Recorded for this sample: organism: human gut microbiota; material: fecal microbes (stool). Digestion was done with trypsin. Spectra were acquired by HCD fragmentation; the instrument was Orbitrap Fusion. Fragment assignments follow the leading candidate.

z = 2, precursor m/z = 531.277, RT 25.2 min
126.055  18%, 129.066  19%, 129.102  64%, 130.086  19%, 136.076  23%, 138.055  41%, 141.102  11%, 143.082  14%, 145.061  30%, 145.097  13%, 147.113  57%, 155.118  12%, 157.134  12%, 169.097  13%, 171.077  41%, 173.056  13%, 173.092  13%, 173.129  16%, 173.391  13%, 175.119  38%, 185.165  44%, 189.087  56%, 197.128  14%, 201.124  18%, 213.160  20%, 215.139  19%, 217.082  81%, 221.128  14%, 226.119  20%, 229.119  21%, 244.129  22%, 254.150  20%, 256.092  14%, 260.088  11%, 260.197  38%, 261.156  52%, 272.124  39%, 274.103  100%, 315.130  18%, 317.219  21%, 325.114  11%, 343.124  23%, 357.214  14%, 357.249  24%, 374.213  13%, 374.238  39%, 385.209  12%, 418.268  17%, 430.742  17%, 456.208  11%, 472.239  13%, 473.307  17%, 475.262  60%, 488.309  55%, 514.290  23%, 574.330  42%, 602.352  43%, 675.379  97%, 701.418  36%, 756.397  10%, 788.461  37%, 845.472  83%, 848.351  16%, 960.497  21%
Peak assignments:
129.10	y1-H2O
130.09	y1-NH3
147.11	y1
189.09	a2
217.08	b2
244.13	y2-NH3
256.09	b3-H2O
260.09	DGS internal
261.16	y2
274.10	b3
343.12	b4-H2O
357.21	y3-NH3
374.24	y3
472.24	y9-NH3(2+)
473.31	y4
602.35	y5
701.42	y6
788.46	y7
845.47	y8
960.50	y9
Peptide candidates:
- TDGSVEVINK [0.99]
Share of listed intensity explained: 43%
Cleavages seen: 9 of 9
Order not shown by the fragments: none